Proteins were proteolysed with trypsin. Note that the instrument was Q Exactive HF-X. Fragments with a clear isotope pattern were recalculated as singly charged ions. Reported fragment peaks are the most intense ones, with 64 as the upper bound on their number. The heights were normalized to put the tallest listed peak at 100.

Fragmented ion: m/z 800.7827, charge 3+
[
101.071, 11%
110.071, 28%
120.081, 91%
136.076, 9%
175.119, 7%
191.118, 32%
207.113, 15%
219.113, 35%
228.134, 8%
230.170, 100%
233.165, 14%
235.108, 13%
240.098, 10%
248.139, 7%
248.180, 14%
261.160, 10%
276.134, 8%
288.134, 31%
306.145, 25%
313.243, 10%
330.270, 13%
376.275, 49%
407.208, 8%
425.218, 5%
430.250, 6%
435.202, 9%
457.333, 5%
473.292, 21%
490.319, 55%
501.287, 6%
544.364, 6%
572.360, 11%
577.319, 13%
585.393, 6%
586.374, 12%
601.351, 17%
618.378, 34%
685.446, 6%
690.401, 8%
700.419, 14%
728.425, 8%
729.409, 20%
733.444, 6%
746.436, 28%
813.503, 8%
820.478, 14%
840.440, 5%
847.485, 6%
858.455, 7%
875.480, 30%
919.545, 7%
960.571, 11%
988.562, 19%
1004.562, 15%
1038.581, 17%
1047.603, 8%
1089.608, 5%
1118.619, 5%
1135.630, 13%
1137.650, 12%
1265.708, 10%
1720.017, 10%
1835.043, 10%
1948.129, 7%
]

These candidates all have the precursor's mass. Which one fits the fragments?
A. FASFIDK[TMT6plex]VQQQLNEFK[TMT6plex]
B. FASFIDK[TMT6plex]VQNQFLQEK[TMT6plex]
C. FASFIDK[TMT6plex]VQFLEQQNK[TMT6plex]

C
Compare the matched b and y ions: 10 for A, 10 for B and 15 for C.

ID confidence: 99%
Explained peaks: imm Q at 101.07 | imm F at 120.08 | a2 at 191.12 | int(SF-CO) at 207.11 | b2 at 219.11 | int(VQ) at 228.13 | tag ion at 230.17 | int(FI-CO) at 233.17 | int(SF) at 235.11 | int(QF-CO) at 248.14 | int(FI) at 261.16 | int(QF) at 276.13 | b3-H2O at 288.13 | b3 at 306.15 | y1 at 376.28 | b4-H2O at 435.20 | int(K[TMT6plex]V) at 457.33 | y2-NH3 at 473.29 | y2 at 490.32 | int(DK[TMT6plex]V) at 572.36 | int(K[TMT6plex]VQ) at 585.39 | int(IDK[TMT6plex]) at 586.37 | y3-NH3 at 601.35 | y3 at 618.38 | int(IDK[TMT6plex]V) at 685.45 | int(DK[TMT6plex]VQ) at 700.42 | y4-H2O at 728.43 | y4-NH3 at 729.41 | int(FIDK[TMT6plex]) at 733.44 | y4 at 746.44 | y5-NH3 at 858.46 | y5 at 875.48 | y6 at 988.56 | b7 at 1038.58 | y7 at 1135.63 | b8 at 1137.65 | b9 at 1265.71 | y10 at 1720.02 | y11 at 1835.04 | y12 at 1948.13